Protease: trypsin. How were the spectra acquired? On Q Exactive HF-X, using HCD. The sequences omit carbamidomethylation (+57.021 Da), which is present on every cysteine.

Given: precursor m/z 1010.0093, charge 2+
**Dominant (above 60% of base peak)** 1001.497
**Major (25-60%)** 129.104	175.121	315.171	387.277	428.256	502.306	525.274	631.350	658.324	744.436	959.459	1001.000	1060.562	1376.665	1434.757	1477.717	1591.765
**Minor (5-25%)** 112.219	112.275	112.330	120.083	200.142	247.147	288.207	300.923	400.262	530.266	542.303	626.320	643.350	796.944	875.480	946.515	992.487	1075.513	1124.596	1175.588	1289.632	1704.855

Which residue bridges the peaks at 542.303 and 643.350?
The gap is 101.047, which matches threonine (T), residue mass 101.048.

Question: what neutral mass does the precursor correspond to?
2018.004 Da [(m/z − 1.00728) × 2].

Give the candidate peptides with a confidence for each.
KADLNTSNDNAMLEDVIR (confident, 99%)

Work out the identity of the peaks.
mz,ion
175.12,y1
200.14,b2
288.21,y2
315.17,b3
387.28,y3
400.26,a4
428.26,b4
502.31,y4
525.27,b5-NH3
542.30,b5
626.32,b6-NH3
631.35,y5
643.35,b6
744.44,y6
875.48,y7
946.52,y8
959.46,b9
1001.00,parent-H2O++
1001.50,parent-NH3++
1060.56,y9
1175.59,y10
1289.63,y11
1376.67,y12
1477.72,y13
1591.77,y14
1704.86,y15

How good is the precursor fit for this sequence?
By calculation the m/z is 1009.9942, which means an error of +14.9 ppm.

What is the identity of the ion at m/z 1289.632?
Peak m/z 1289.632 -> y11: the last 11 residues (NDNAMLEDVIR), charge 1+.